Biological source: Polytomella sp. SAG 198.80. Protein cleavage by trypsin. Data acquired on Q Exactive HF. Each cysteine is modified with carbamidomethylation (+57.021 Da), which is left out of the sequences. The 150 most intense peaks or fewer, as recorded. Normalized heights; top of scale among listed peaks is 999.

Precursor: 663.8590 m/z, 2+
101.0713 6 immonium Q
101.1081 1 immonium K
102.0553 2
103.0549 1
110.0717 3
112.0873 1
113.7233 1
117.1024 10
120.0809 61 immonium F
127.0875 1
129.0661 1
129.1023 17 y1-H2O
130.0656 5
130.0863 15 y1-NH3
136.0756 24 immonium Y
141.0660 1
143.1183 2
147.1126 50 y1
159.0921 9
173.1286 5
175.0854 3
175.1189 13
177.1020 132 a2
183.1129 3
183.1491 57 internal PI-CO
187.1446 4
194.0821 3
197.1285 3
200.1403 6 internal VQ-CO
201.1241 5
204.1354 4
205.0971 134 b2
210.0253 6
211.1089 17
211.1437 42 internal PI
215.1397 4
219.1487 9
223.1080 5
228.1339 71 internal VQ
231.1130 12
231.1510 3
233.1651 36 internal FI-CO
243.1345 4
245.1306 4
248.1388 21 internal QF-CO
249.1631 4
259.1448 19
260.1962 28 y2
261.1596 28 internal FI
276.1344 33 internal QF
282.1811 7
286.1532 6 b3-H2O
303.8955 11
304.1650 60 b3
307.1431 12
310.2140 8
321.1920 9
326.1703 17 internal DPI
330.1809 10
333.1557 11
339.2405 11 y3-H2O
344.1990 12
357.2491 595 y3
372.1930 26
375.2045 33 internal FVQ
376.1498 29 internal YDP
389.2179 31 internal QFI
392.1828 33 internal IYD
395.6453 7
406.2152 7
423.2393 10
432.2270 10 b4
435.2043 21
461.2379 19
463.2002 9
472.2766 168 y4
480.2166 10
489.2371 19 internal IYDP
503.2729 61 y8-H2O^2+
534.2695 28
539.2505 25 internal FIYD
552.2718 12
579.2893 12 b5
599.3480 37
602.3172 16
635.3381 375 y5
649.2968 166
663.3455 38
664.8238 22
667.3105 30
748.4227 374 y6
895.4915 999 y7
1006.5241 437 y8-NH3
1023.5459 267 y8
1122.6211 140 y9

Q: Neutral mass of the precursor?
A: By the relation M = (m/z − 1.00728) × 2, M is 1325.703 Da.

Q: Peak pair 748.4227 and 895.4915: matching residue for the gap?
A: It works out to 147.0688, which fits phenylalanine (F) (residue mass 147.0684).

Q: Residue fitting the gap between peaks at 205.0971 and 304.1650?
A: The observed gap, 99.0679, agrees with the residue mass of valine (V), 99.0684.

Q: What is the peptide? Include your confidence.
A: GFVQFIYDPIK
P(correct): 99%

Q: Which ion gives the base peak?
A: m/z 895.4915 is y7: the last 7 residues (FIYDPIK), charge 1+.